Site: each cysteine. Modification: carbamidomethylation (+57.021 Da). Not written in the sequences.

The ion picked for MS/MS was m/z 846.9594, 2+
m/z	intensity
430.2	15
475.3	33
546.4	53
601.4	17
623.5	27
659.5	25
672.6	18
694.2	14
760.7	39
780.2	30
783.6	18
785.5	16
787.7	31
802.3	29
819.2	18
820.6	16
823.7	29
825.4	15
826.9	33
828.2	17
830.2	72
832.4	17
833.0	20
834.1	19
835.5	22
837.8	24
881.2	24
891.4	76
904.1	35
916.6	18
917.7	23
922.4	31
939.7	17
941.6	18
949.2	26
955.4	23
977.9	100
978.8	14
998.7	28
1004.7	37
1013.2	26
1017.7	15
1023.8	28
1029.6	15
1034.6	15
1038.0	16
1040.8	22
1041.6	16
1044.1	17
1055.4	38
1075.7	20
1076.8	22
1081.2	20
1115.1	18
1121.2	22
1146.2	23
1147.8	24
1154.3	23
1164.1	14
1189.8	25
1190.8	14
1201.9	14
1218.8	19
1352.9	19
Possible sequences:
* NLLYNALMTIASAAAR (99%)
Modified residues: none
Chemical formula: C74H125N21O22S
Calculated mass: 1691.9029 Da
Mass error: +0.8 ppm
Cleavages seen: 9 of 15
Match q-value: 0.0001
From protein: Succinate dehydrogenase [ubiquinone] flavoprotein subunit, mitochondrial (Tb08.30K1.380, Q57TV5)
Measured neutral mass: 1691.904 Da
Residues whose order the peaks leave open: N1-L3, S12-R16
Peak annotations:
y9 891.4
y6 546.4
y8 760.7
y10 1004.7
y5 475.3
y7 659.5
y12 1189.8
b10 1147.8
y11 1075.7
b11 1218.8
y13 1352.9
b6-NH3 672.6
b8-NH3 916.6
b5-NH3 601.4
b7-NH3 785.5
b9-NH3 1017.7
b9 1034.6
y12 isotope 1190.8

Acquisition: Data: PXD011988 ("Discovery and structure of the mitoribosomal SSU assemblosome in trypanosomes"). The sample is from Trypanosoma brucei brucei TREU927. Affinity-purified small subunit assembly intermediate of the Trypanosoma brucei mitochondrial ribosome was analysed by LC-MS/MS to inventory mitoribosomal proteins and maturation factors. The inventory supported a cryo-EM structure. No comparison groups are designed. The sample: strain: TREU927; material: affinity-purified mitoribosomal small subunit assembly intermediate. Enzyme: trypsin. Spectra from LTQ Orbitrap Elite. The fragment scans are low resolution (about ±0.5 m/z).